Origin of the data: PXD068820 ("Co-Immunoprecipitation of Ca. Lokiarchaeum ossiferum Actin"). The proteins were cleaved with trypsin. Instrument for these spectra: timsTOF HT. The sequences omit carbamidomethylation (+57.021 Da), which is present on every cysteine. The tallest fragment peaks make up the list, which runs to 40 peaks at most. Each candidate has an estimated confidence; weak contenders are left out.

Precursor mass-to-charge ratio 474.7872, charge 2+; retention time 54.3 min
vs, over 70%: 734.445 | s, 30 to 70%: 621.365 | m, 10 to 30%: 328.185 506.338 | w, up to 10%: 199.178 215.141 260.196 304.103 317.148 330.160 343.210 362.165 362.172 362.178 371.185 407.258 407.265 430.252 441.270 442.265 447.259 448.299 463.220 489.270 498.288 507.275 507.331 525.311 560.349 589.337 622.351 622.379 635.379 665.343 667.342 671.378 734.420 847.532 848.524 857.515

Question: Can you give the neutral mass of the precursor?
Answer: Result 947.560 Da; calc: (m/z − 1.00728) × 2.

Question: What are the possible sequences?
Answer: TLIDVFIK 99%

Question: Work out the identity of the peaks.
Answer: 734.45 is y6 | 621.37 is y5 | 328.19 is int IDV | 506.34 is y4 | 407.27 is y3 | 847.53 is y7 | 362.17 is int DVF | 260.20 is y2 | 215.14 is b2 | 671.38 is b6-18 | 441.27 is int LIDV

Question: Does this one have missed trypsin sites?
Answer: None were missed.

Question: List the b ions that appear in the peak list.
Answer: b2.